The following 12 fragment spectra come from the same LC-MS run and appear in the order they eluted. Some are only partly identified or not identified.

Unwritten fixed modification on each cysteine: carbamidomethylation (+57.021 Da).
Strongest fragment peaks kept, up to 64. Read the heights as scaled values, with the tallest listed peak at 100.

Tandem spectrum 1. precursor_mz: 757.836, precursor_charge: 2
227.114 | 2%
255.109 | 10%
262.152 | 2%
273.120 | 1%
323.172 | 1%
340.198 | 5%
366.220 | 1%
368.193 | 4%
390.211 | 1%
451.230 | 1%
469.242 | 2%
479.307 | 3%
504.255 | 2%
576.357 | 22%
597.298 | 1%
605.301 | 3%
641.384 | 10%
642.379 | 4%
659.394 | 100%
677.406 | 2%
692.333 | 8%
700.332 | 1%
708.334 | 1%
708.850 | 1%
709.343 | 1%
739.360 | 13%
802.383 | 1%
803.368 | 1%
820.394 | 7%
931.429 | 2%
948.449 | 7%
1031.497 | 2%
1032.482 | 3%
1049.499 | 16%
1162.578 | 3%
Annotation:
255.109 b3-H3PO4
262.152 y2
368.193 b4-H3PO4
390.211 y3
469.242 b5-H3PO4
504.255 y4
597.298 b6-H3PO4
605.301 y5
692.333 y6
708.850 prec-H3PO4 2+
802.383 y7-H2O
803.368 y7-NH3
820.394 y7
931.429 y8-NH3
948.449 y8
1031.497 y9-H2O
1032.482 y9-NH3
1049.499 y9
1162.578 y10
Best candidate: GS(ph)QITQQSTNQSR
Confidence in the match: 99%
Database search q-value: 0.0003
Species: Homo sapiens

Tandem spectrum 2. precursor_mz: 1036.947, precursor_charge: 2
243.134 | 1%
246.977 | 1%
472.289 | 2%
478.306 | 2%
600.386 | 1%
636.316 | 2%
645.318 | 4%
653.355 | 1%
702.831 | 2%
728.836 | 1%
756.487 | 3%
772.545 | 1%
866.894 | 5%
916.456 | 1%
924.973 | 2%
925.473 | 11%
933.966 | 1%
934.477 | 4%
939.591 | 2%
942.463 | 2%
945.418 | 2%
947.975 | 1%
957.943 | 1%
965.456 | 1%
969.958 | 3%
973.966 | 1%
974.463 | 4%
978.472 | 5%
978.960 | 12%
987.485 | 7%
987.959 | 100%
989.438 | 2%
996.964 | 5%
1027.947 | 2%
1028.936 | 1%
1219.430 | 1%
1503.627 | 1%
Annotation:
243.134 b2
472.289 y4
600.386 y5
636.316 y10-H2O 2+
645.318 y10 2+
702.831 y11 2+
756.487 y6
866.894 y14-H3PO4 2+
987.959 prec-H3PO4 2+
1027.947 prec-H2O 2+
1219.430 b10-H3PO4
1503.627 b12-H3PO4
Best candidate: LEMQS(ph)DEECDRKPLSR
Confidence in the match: 90%
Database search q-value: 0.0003
Species: Homo sapiens

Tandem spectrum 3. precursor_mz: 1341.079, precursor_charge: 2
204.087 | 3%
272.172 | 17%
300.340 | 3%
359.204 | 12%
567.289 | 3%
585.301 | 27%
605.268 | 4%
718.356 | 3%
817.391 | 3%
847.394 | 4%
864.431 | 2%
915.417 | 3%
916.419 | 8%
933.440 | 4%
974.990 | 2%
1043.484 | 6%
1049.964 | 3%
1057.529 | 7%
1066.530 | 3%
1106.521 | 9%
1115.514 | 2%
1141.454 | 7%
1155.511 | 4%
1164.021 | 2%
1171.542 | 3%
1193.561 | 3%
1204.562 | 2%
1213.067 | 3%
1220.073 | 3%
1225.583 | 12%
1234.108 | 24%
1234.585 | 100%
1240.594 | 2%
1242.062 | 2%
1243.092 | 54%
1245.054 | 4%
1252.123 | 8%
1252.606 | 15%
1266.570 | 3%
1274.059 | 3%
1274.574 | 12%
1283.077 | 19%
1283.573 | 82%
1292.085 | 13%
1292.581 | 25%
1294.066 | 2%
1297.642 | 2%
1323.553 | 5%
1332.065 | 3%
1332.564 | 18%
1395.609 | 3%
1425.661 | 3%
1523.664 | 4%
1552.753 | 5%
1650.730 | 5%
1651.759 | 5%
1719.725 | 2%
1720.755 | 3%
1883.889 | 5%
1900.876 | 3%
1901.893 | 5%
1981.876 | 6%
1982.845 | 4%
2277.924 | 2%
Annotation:
272.172 y2
359.204 y3
567.289 y5-H2O
585.301 y5
605.268 b5-NH3
718.356 b6-NH3
817.391 y7-H3PO4
847.394 b7-NH3
864.431 b7
933.440 b8-H3PO4
1043.484 y9-H3PO4
1049.964 y17-H3PO4 2+
1106.521 y18-H3PO4 2+
1141.454 y9
1155.511 y18 2+
1164.021 y19-H3PO4 2+
1171.542 y10-H3PO4
1292.085 prec-H3PO4 2+
1292.581 prec-H3PO4 2+ 13C
1332.065 prec-H2O 2+
1332.564 prec-NH3 2+
1395.609 b11-NH3
1523.664 b12-NH3
1552.753 y13-H3PO4
1650.730 y13
Best candidate: QQDLHLES(ph)PQRQPEYS(ph)PESPR
Confidence in the match: 99%
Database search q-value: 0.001
Species: Homo sapiens

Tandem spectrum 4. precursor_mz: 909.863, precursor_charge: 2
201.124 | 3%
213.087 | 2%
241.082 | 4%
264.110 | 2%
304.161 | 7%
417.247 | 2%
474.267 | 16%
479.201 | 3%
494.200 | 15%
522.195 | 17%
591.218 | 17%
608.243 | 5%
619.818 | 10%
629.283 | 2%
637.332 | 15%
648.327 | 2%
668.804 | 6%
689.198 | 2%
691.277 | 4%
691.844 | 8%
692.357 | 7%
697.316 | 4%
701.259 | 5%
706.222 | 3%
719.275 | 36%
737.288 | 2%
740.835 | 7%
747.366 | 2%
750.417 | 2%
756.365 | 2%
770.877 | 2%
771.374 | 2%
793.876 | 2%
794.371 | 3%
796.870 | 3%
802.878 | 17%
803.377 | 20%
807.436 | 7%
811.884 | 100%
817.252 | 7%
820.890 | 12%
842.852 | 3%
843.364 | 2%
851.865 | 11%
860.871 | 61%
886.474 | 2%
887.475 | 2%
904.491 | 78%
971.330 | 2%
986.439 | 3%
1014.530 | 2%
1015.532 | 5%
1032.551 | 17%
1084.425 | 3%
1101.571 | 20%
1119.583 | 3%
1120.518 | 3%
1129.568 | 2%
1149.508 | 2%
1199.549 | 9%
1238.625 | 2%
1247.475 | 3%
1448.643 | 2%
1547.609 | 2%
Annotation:
241.082 b2-H3PO4
304.161 y2
417.247 y3
474.267 y4
522.195 b5-H3PO4
619.818 y11-H3PO4 2+
637.332 y5
648.327 y12-H3PO4 2+
668.804 y11 2+
689.198 b6-H3PO4
691.844 y13-H3PO4 2+
697.316 y12 2+
740.835 y13 2+
750.417 y6
756.365 y14-H3PO4 2+
807.436 y7
817.252 b7-H3PO4
860.871 prec-H3PO4 2+
886.474 y8-H2O
887.475 y8-H2O 13C
904.491 y8
971.330 b9-H3PO4
1014.530 y9-H2O
1015.532 y9-NH3
1032.551 y9
1101.571 y10-H3PO4
1199.549 y10
1238.625 y11-H3PO4
1247.475 b11-H3PO4
Best candidate: (ac)-S(ph)ESGHS(ph)QPGLYGIER
Confidence in the match: 99%
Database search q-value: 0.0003
Species: Homo sapiens

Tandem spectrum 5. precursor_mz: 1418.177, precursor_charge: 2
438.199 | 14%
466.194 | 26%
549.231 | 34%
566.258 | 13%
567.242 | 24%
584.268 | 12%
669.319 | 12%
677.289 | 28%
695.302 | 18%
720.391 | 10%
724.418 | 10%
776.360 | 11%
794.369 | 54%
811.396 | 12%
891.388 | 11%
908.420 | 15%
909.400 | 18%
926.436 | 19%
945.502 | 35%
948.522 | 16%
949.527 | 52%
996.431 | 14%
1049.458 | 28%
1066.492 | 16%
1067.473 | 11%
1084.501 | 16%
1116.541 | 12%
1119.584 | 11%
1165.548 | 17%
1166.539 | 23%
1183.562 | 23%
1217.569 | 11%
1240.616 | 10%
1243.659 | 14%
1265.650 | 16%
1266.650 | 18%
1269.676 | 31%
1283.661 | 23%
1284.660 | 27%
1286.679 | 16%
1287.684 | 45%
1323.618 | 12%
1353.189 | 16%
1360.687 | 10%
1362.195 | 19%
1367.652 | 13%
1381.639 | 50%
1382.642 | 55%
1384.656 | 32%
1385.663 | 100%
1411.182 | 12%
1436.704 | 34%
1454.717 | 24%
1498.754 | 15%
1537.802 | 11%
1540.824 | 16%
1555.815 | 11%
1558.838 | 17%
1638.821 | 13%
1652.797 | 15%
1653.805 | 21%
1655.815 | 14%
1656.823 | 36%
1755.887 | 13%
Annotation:
466.194 b5-NH3
566.258 b6-H2O
567.242 b6-NH3
584.268 b6
695.302 b7-NH3
720.391 y7
794.369 b8-NH3
811.396 b8
908.420 b9-H2O
909.400 b9-NH3
945.502 y9
996.431 b10-NH3
1066.492 b11-H2O
1067.473 b11-NH3
1084.501 b11
1165.548 b12-H2O
1166.539 b12-NH3
1183.562 b12
1283.661 y13-H3PO4
1284.660 y13-H3PO4 13C
1323.618 b14-H2O
1381.639 y13
1382.642 y13 13C
1436.704 b15-H2O
1454.717 b15
1652.797 y16
1653.805 y16 13C
Best candidate: QEGPATQVDSAVGTLPATS(ph)PQSTSVQAK
Confidence in the match: 85%
Runners-up: QEGPATQVDSAVGTLPAT(ph)SPQSTSVQAK (prob. 5%)
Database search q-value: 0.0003
Species: Homo sapiens

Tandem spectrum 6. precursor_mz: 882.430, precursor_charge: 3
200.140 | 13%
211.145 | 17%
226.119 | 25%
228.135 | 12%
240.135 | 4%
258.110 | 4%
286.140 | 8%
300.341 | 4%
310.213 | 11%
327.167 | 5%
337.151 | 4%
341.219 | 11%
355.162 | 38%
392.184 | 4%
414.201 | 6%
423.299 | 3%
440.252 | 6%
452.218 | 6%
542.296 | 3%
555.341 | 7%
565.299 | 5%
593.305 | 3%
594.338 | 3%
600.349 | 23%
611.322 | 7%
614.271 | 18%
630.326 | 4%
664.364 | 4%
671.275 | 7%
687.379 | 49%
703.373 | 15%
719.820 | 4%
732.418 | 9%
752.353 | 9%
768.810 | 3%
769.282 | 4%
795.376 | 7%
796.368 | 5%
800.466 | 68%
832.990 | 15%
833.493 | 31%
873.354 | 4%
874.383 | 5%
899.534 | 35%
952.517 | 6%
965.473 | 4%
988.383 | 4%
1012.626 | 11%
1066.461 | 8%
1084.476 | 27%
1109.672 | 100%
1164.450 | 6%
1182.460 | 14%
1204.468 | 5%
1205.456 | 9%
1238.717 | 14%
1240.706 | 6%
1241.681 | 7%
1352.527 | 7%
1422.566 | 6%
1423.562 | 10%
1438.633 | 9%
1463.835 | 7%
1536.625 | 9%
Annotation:
200.140 internal IN-CO
211.145 internal PL
226.119 internal PQ
228.135 internal IN
258.110 internal QE
286.140 b3
310.213 internal PLV
337.151 internal EPQ-H2O
355.162 internal EPQ
414.201 b4
423.299 internal PLVI
452.218 internal PQEP
542.296 b5
555.341 y10 2+
565.299 internal PQEPL
600.349 y5
611.322 b6-H3PO4
687.379 y6
719.820 b13-H3PO4 2+
732.418 y13 2+
768.810 b13 2+
800.466 y7
899.534 y8
1012.626 y9
1084.476 b10-H3PO4
1109.672 y10
1164.450 b10-H2O
1182.460 b10
1238.717 y11
1438.633 b13-H3PO4
1463.835 y13
1536.625 b13
Best candidate: DGIQKS(ph)PCSEPQEPLVISPINTR
Confidence in the match: 95%
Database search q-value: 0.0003
Species: Homo sapiens

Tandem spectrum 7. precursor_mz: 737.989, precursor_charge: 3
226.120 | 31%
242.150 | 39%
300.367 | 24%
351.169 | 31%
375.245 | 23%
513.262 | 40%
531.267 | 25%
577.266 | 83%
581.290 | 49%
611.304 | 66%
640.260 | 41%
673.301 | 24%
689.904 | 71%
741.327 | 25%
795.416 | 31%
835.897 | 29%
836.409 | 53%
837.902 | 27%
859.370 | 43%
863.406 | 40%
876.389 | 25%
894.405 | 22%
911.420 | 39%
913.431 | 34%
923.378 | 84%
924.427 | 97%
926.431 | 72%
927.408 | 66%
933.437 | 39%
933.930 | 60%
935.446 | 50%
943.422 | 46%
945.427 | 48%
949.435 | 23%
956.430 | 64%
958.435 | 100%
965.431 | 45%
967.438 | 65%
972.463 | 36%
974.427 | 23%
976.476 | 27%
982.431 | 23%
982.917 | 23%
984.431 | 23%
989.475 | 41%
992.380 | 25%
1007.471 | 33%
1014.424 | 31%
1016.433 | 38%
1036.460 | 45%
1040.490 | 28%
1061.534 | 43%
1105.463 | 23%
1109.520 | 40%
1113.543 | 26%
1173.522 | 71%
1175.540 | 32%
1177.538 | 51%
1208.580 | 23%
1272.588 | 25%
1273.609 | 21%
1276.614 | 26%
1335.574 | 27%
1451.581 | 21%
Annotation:
242.150 b3
351.169 y3
577.266 y5
673.301 y6-CH4SO
923.378 y7
965.431 y17-H3PO4 2+
972.463 y8-CH4SO
984.431 b18-H3PO4 2+
1014.424 y17 2+
1036.460 y8
1109.520 y9-CH4SO
1173.522 y9
1272.588 y10
Best candidate: AIGSDTS(ph)DIVHIWCPEGM(ox)K
Confidence in the match: 55%
Runners-up: AIGSDT(ph)SDIVHIWCPEGM(ox)K (prob. 40%)
Species: Homo sapiens

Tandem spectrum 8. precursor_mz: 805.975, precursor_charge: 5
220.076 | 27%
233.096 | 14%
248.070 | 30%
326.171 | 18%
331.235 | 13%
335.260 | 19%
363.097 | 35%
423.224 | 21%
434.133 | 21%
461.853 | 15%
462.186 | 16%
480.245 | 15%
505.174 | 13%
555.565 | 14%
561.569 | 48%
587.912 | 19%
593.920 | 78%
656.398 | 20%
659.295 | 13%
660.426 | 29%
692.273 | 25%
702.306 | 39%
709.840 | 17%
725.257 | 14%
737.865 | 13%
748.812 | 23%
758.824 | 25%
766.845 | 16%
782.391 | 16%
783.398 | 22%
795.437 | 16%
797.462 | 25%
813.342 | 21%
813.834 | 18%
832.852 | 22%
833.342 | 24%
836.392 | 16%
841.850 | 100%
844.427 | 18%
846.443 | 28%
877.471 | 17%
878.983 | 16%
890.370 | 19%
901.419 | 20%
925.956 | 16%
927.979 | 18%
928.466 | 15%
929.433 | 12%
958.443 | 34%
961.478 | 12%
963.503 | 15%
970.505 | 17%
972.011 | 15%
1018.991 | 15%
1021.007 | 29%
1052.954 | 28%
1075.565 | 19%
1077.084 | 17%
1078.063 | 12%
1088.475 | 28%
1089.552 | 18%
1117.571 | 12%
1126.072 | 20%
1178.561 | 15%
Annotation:
220.076 a2
248.070 b2
326.171 internal PLD
331.235 y3
363.097 b3
423.224 internal PPLD
434.133 b4
461.853 b13 3+
462.186 b13 3+ 13C
505.174 b5
561.569 b16 3+
593.920 b17 3+
656.398 y6
659.295 internal PHATHD
692.273 b13 2+
702.306 b20 3+
725.257 b7
748.812 b14 2+
795.437 y15-H3PO4 2+
813.342 b15 2+
832.852 b16-H2O 2+
841.850 b16 2+
844.427 y15 2+
890.370 b17 2+
925.956 y16 2+
961.478 y17 2+
1018.991 y18 2+
1052.954 b20 2+
1088.475 b21 2+
Best candidate: CSDAAGYPHATHDLEGPPLDAYSIQGQHTIS(ph)PLDLAK
Confidence in the match: 80%
Runners-up: CSDAAGYPHATHDLEGPPLDAYSIQGQHT(ph)ISPLDLAK (prob. 5%); something else (prob. 15%)
Species: Homo sapiens

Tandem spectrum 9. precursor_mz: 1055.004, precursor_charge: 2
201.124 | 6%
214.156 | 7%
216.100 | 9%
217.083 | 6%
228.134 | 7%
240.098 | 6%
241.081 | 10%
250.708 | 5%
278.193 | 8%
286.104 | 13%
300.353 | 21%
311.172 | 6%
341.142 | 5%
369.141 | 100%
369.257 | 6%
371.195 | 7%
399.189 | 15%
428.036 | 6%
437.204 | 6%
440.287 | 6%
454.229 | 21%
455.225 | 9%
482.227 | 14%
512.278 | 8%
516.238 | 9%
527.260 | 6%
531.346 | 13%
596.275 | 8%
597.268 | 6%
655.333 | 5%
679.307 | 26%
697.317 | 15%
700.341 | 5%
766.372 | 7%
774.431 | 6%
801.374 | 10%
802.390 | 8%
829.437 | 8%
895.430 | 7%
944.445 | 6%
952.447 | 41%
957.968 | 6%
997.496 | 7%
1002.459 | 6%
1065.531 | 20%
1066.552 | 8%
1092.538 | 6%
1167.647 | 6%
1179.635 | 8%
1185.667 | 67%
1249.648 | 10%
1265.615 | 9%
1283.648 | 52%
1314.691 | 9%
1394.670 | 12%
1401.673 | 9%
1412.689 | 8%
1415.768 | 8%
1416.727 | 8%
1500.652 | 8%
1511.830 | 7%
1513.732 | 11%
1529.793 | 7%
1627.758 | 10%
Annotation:
201.124 b2
512.278 b5-H2O
766.372 y6
895.430 y7
952.447 y8
1065.531 y9
1249.648 y11
1412.689 y12
Best candidate: TVLDTS(ph)YALIGETVNNYR
Confidence in the match: 30%
Runners-up: TVLDT(ph)SYALIGETVNNYR (prob. 30%); TVLDTSY(ph)ALIGETVNNYR (prob. 25%); something else (prob. 15%)
Species: Homo sapiens

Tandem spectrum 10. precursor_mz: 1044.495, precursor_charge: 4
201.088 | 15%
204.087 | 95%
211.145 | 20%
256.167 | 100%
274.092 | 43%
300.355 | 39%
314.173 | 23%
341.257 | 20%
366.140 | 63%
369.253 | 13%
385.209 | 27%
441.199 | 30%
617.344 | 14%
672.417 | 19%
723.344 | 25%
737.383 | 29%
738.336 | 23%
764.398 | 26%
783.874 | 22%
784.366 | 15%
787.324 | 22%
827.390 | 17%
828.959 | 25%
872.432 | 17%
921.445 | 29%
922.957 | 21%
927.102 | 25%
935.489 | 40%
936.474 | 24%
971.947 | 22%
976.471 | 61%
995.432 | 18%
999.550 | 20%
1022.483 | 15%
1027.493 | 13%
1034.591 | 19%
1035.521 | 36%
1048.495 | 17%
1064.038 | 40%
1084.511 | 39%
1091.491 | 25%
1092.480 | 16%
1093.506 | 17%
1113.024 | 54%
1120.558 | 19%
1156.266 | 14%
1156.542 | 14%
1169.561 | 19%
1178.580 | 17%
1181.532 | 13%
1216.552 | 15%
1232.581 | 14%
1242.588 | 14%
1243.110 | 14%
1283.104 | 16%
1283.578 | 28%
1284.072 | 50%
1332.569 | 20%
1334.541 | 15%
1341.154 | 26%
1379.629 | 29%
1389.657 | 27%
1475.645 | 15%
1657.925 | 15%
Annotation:
314.173 b3
385.209 b4
441.199 internal PVED
723.344 y19 3+
737.383 b8
764.398 y6
783.874 y13 2+
827.390 y14 2+
872.432 y16-H3PO4 2+
922.957 y17-H3PO4 2+
935.489 b10
971.947 y17 2+
976.471 y8
1035.521 y19-H3PO4 2+
1064.038 y20-H3PO4 2+
1084.511 y19 2+
1113.024 y20 2+
1169.561 y21 2+
1181.532 b12-H2O
1379.629 b14-H2O
1389.657 y25 2+
Best candidate: LAEAPSPAPTPS(ph)PTPVEDLGPQTSTSPGRLS(ph)PDFAEELR
Confidence in the match: 65%
Runners-up: LAEAPSPAPTPSPT(ph)PVEDLGPQTSTSPGRLS(ph)PDFAEELR (prob. 10%); LAEAPSPAPT(ph)PSPTPVEDLGPQTSTSPGRLS(ph)PDFAEELR (prob. 5%); something else (prob. 20%)

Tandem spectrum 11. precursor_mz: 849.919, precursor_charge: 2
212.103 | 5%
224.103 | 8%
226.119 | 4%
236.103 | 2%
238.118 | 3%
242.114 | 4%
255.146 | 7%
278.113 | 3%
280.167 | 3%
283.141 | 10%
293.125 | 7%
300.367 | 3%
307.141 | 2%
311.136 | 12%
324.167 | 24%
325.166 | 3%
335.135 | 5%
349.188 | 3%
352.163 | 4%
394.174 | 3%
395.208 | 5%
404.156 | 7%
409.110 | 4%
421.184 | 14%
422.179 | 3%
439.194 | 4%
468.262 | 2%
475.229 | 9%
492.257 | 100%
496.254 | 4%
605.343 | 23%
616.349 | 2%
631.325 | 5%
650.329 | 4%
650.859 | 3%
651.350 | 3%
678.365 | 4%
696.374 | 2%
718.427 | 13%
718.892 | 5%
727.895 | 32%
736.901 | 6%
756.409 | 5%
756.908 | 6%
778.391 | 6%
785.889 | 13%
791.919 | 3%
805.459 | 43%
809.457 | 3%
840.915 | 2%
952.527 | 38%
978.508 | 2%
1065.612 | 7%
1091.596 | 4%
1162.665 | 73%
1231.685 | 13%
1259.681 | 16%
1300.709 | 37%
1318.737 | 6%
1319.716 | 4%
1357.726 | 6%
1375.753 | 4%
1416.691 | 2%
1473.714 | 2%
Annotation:
212.103 internal GPG
224.103 internal PGS-H2O
226.119 b3
242.114 internal PGS
255.146 a4
283.141 b4
352.163 b5-H2O
395.208 y3
409.110 internal PGSS(ph)
439.194 b6-H3PO4
475.229 y4-NH3
492.257 y4
605.343 y5
616.349 y11-H3PO4 2+
718.427 y6
736.901 y14-H3PO4 2+
785.889 y14 2+
805.459 y7
840.915 prec-H2O 2+
952.527 y8
1065.612 y9
1162.665 y10
1231.685 y11-H3PO4
1375.753 y13-H3PO4
1416.691 y12
1473.714 y13
Best candidate: AGPGSS(ph)PLFSLLPGYR
Confidence in the match: 99%
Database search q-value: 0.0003
Species: Homo sapiens

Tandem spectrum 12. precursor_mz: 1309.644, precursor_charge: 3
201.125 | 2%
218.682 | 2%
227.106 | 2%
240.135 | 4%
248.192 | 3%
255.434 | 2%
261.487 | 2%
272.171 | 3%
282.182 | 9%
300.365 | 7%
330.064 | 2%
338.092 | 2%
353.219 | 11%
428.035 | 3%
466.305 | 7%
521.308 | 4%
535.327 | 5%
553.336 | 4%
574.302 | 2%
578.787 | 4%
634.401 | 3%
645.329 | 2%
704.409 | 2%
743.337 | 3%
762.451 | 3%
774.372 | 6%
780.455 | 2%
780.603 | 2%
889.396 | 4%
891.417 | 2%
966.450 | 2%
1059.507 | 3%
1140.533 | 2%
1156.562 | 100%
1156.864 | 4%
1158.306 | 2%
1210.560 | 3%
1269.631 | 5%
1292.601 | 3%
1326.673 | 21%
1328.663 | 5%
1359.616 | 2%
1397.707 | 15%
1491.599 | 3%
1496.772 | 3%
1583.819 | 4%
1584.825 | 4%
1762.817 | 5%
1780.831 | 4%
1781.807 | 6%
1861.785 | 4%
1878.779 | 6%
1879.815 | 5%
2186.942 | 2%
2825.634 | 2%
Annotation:
201.125 internal LS
240.135 b3-H3PO4
272.171 y2
282.182 internal IPA
353.219 b4-H3PO4
466.305 internal PALAL
553.336 internal PALALS
574.302 y5
578.787 y11 2+
645.329 y6
774.372 y7
889.396 y8
1059.507 y10
1156.562 y11
1269.631 y12
1326.673 y13
1397.707 y14
1496.772 y15
1583.819 y16
1584.825 y16 13C
1780.831 b17-H3PO4
1861.785 b17-NH3
1878.779 b17
Best candidate: AS(ph)VLSQM(ox)SFASQSM(ox)PTIPALALSVAGIPGLDEANTSPR
Confidence in the match: 55%
Runners-up: ASVLSQM(ox)S(ph)FASQSM(ox)PTIPALALSVAGIPGLDEANTSPR (prob. 10%); ASVLS(ph)QM(ox)SFASQSM(ox)PTIPALALSVAGIPGLDEANTSPR (prob. 10%); ASVLSQM(ox)SFASQS(ph)M(ox)PTIPALALSVAGIPGLDEANTSPR (prob. 5%); something else (prob. 20%)

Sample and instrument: Species sampled: Homo sapiens. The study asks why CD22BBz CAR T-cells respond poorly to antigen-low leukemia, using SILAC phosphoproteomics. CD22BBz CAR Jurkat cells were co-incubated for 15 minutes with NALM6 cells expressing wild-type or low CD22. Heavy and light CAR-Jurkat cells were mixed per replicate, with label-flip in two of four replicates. SDS/TCEP lysis, SP3 digestion with Lys-C/trypsin, TiO2 then Fe-NTA phosphopeptide enrichment, high-pH C18 fractionation into 12 concatenated fractions; SILAC (light/medium/heavy) analysed on Q Exactive HF-X. Sample conditions: strain: Jurkat (CD22BBz CAR clone) co-incubated with NALM6; material: cells; time: 15 min co-incubation; extract: phosphopeptides (TiO2 and Fe-NTA enrichment); fraction: high pH fraction 11. The protease here was trypsin. How were the spectra acquired? On Q Exactive HF-X, using HCD.